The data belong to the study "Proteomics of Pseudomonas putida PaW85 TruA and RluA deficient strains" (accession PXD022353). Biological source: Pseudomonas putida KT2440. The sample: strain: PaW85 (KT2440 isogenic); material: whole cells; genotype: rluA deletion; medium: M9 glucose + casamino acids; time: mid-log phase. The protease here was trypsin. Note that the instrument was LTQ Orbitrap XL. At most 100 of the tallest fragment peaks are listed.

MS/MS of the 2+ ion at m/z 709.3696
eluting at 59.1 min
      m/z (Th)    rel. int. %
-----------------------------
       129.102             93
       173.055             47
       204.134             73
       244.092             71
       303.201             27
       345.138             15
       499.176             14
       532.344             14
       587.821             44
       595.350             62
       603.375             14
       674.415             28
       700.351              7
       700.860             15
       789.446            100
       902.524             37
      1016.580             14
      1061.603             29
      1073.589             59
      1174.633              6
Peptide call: DGATGNIDAATKVGK (99%)
Mods: none
Bonds covered: 11 of 14
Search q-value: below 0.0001
Species: Pseudomonas putida
Neutral mass: 1416.725 Da
Order not fixed by the main ion series: D1-G2, T11-K12, G14-K15
Ion assignments:
y(1)-H2O 129.102
b(2) 173.055
y(2) 204.134
b(3) 244.092
y(3) 303.201
b(4) 345.138
b(6)-NH3 499.176
y(5) 532.344
y(12)²⁺ 587.821
y(6) 603.375
y(7) 674.415
parent-H2O²⁺ 700.351
parent-NH3²⁺ 700.860
y(8) 789.446
y(9) 902.524
y(10) 1016.580
y(11) 1073.589
y(12) 1174.633